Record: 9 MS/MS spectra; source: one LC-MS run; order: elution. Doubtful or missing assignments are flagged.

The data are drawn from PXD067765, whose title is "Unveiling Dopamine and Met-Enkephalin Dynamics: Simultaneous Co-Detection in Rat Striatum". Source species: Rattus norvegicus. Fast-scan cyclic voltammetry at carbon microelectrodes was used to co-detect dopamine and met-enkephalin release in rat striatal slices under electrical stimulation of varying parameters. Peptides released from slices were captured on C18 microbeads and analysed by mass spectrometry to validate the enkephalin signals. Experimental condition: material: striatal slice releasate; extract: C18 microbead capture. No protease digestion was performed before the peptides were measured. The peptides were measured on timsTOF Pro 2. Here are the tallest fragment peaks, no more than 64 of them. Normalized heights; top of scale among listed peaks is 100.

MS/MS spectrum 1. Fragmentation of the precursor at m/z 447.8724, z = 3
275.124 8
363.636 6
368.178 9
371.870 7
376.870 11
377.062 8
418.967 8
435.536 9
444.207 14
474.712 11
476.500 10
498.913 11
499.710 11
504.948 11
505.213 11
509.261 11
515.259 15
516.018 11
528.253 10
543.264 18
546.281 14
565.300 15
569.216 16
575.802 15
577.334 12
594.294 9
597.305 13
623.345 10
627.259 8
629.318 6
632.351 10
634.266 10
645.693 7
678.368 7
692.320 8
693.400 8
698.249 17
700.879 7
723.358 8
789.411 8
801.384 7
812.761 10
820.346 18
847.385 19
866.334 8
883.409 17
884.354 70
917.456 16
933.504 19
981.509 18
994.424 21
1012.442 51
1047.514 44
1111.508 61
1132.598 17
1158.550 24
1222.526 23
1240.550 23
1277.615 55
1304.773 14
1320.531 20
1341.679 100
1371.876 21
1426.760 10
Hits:
* TEVKSVEM[+15.9949]HHE (prob. 90%)
Error: -5.7 ppm; Intensity explained: 29%; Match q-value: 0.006; Precursor neutral mass: 1340.595 Da; Order not shown by the fragments: S5-V6, E7-E11
Interpreted peaks: 505.213 is y(4)-CH4SO, 698.249 is y(5), 820.346 is y(7)-CH4SO, 866.334 is y(7)-H2O, 884.354 is y(7), 994.424 is y(8)-H2O, 1012.442 is y(8), 1047.514 is y(9)-CH4SO, 1111.508 is y(9), 1240.550 is y(10)

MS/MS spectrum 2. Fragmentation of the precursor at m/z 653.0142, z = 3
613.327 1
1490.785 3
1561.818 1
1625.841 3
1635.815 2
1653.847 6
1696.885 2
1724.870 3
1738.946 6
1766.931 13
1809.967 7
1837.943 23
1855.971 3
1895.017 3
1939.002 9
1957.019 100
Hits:
* [+42.0106]-ASQKRPSQRHGSKYLAT (prob. 85%)
Error: -4.2 ppm; Intensity explained: 70%; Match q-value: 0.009; Precursor neutral mass: 1956.021 Da; Order not shown by the fragments: A1-K13, A16-T17
Interpreted peaks: 1490.785 is b(13), 1625.841 is a(14), 1653.847 is b(14), 1738.946 is y(15)-H2O, 1766.931 is b(15), 1957.019 is precursor

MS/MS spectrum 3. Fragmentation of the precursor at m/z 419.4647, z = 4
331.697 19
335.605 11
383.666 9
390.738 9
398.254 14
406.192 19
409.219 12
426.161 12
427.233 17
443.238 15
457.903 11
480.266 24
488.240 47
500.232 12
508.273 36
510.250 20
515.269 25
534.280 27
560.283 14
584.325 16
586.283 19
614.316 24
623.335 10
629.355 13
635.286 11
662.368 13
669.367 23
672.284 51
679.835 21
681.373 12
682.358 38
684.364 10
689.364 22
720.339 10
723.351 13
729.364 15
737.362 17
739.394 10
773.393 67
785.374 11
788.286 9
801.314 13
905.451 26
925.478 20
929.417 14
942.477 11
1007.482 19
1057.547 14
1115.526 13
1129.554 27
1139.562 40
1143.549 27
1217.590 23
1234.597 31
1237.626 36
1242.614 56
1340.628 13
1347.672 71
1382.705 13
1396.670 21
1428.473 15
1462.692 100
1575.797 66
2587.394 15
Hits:
* VIDIDRGDEKKGKDS (prob. 90%)
Error: -17.1 ppm; Intensity explained: 35%; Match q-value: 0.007; Precursor neutral mass: 1673.830 Da; Order not shown by the fragments: R6-E9, G12-S15
Interpreted peaks: 331.697 is y(6) 2+, 406.192 is y(4), 488.240 is y(13) 3+, 534.280 is y(5), 560.283 is y(10) 2+, 662.368 is y(6), 723.351 is y(13)-NH3 2+, 773.393 is y(7)-H2O, 1217.590 is y(11)-NH3, 1234.597 is y(11), 1347.672 is y(12), 1462.692 is y(13), 1575.797 is y(14)

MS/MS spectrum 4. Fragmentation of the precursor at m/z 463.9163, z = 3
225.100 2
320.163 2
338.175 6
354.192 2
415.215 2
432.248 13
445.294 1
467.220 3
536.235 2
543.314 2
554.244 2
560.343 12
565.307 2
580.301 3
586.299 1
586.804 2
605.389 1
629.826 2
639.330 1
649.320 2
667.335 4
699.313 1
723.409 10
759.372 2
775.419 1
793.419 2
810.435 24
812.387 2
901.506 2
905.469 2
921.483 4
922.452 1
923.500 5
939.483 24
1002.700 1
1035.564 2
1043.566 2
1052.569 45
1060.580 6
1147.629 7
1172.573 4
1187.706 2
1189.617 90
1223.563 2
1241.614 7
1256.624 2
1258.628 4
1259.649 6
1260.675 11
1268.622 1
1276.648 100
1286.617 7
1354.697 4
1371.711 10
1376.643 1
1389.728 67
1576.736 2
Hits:
* LSHLESYKKRE (prob. 99%)
Error: -10.2 ppm; Intensity explained: 83%; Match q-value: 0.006; Precursor neutral mass: 1388.727 Da; Order not shown by the fragments: K9-E11
Interpreted peaks: 320.163 is b(3)-H2O, 338.175 is b(3), 415.215 is y(3)-NH3, 432.248 is y(3), 467.220 is SHLE internal, 543.314 is y(4)-NH3, 560.343 is y(4), 580.301 is b(5), 586.299 is y(9)-H2O 2+, 586.804 is y(9)-NH3 2+, 629.826 is y(10)-H2O 2+, 639.330 is a(6), 649.320 is b(6)-H2O, 667.335 is b(6), 723.409 is y(5), 793.419 is y(6)-NH3, 810.435 is y(6), 812.387 is b(7)-H2O, 921.483 is y(7)-H2O, 922.452 is y(7)-NH3, 939.483 is y(7), 1052.569 is y(8), 1172.573 is y(9)-NH3, 1189.617 is y(9), 1258.628 is y(10)-H2O, 1259.649 is y(10)-NH3, 1276.648 is y(10), 1389.728 is precursor

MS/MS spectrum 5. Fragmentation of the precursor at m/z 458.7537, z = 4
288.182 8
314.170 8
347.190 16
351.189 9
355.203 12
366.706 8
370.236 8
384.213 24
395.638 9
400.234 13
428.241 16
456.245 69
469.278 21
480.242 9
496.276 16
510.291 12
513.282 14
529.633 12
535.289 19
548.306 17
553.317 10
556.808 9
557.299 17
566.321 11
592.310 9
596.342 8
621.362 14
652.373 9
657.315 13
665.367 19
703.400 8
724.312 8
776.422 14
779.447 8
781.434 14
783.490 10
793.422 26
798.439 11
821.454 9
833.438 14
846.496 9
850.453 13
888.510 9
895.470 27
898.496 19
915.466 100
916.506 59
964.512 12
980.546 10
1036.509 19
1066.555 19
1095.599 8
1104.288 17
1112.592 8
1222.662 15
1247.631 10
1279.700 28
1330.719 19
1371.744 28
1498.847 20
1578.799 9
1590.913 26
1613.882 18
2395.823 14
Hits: unassigned
Precursor neutral mass: 1830.986 Da

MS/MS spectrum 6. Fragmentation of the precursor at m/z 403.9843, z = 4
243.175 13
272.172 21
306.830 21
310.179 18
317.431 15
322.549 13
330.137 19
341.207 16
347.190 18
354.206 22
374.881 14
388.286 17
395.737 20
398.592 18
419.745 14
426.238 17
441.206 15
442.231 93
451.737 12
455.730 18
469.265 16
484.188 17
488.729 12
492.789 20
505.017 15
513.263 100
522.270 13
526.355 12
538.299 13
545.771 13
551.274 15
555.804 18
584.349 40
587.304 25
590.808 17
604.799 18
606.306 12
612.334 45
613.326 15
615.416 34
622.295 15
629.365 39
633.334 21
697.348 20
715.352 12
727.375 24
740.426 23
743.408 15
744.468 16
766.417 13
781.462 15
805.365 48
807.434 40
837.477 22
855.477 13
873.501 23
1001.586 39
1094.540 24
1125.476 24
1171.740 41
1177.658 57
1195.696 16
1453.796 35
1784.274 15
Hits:
* ARVDAVKEENLKLK (prob. 95%)
Error: -14.1 ppm; Intensity explained: 41%; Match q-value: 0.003; Precursor neutral mass: 1611.908 Da; Order not shown by the fragments: A1-D4, N10-L11, K12-K14
Interpreted peaks: 243.175 is y(2)-NH3, 310.179 is b(3)-NH3, 388.286 is y(3), 426.238 is b(8)-H2O 2+, 442.231 is b(4), 492.789 is y(8)-NH3 2+, 513.263 is b(5), 584.349 is a(6), 604.799 is b(11)-NH3 2+, 612.334 is b(6), 613.326 is b(11) 2+, 615.416 is y(5), 740.426 is b(7), 744.468 is y(6), 855.477 is y(7)-H2O, 873.501 is y(7), 1001.586 is y(8), 1094.540 is b(10)-H2O, 1171.740 is y(10)

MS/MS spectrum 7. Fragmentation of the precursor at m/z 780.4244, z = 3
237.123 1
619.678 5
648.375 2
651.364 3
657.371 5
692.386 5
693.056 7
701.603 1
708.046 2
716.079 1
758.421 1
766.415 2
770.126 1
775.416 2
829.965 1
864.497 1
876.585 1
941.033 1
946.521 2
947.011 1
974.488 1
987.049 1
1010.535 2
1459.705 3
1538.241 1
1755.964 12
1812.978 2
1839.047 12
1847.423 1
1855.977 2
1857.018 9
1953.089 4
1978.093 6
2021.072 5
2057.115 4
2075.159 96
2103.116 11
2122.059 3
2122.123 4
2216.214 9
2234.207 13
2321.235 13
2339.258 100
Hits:
* YTPPSLKAVQRIAESHLQTIS (prob. 70%)
Precursor neutral mass: 2338.251 Da
Interpreted peaks: 237.123 is a(2), 692.386 is y(19) 3+, 941.033 is y(17) 2+, 946.521 is b(17) 2+, 947.011 is b(17) 2+ isotope, 1010.535 is b(18) 2+, 1978.093 is y(18), 2057.115 is y(19)-H2O, 2075.159 is y(19), 2103.116 is b(19)-H2O, 2216.214 is b(20)-H2O, 2234.207 is b(20), 2339.258 is precursor

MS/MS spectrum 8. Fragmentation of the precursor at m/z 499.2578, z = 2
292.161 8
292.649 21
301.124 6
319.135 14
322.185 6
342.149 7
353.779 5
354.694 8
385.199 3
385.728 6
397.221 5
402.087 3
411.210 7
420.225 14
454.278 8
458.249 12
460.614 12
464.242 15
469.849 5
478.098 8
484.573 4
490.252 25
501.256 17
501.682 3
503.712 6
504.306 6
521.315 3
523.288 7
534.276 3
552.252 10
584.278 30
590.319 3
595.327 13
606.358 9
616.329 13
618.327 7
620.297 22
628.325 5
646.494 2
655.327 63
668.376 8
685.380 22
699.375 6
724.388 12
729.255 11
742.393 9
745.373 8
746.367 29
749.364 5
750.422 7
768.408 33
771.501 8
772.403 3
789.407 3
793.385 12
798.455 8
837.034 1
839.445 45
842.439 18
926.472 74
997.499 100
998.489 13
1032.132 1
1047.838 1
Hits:
* ASALAHKYH (prob. 95%)
Error: -13.1 ppm; Intensity explained: 53%; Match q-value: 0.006; Precursor neutral mass: 996.501 Da; Order not shown by the fragments: H6-K7
Interpreted peaks: 292.649 is y(4) 2+, 301.124 is y(2)-H2O, 319.135 is y(2), 322.185 is LAH internal, 420.225 is y(7) 2+, 490.252 is precursor-H2O 2+, 584.278 is y(4), 655.327 is y(5), 768.408 is y(6), 839.445 is y(7), 842.439 is b(8), 926.472 is y(8), 997.499 is precursor, 998.489 is precursor isotope

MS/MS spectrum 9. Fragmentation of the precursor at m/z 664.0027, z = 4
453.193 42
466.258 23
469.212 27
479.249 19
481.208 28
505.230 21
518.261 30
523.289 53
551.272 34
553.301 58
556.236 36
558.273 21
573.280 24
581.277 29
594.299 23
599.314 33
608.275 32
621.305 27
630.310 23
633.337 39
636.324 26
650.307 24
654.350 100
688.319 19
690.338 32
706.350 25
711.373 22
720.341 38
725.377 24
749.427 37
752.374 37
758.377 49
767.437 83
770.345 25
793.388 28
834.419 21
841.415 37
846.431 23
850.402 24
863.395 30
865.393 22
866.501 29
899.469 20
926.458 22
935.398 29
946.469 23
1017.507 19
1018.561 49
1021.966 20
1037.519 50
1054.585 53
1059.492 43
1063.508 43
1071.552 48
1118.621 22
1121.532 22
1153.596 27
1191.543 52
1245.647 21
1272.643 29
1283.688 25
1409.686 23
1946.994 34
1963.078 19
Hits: unknown
Precursor neutral mass: 2651.982 Da